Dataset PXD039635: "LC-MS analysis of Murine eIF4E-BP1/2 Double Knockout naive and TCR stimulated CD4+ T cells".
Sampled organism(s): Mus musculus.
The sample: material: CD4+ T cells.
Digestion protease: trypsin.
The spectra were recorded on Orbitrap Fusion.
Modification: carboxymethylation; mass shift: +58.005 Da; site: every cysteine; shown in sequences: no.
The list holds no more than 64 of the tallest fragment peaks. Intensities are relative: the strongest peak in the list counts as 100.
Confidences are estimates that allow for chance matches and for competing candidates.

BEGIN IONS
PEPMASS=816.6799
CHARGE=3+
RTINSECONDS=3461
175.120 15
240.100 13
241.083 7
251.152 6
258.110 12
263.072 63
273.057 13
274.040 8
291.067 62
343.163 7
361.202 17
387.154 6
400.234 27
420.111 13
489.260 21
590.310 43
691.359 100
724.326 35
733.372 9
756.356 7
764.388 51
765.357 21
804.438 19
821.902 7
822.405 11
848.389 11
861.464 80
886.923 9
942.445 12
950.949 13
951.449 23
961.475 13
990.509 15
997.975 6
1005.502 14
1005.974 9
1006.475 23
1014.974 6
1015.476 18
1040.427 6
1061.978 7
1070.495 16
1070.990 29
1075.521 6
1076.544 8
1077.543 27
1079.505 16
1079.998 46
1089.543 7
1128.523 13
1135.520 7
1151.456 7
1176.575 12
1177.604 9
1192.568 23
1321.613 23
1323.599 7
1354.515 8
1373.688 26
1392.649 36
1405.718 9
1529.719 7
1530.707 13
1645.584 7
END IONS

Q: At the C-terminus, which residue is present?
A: Arginine, written R.

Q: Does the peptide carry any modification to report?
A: Modifications to report: none.

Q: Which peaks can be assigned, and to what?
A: 691.359 y5; 861.464 y7; 263.072 a2; 291.067 b2; 590.310 y4; 1392.649 y12; 1070.990 y18-17^2; 1077.543 y9; 1192.568 y10; 951.449 y16^2 iso1; 1321.613 y11; 489.260 y3; 765.357 y13^2; 804.438 y6; 361.202 y2; 1079.505 y18^2; 1070.495 y18-18^2; 175.120 y1; 990.509 y8; 420.111 b3; 950.949 y16^2; 273.057 b2-18; 240.100 int(EQ-18); 258.110 int(EQ); 822.405 y14^2 iso1; 1005.974 y17-18^2; 821.902 y14^2; 1529.719 y13; 756.356 y13-18^2; 251.152 int(LH); 1014.974 y17^2; 387.154 int(EEQ)

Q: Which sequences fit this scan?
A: CEEQEELHAEDSEGLTTQWR 99%

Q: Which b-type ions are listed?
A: b2 and b3.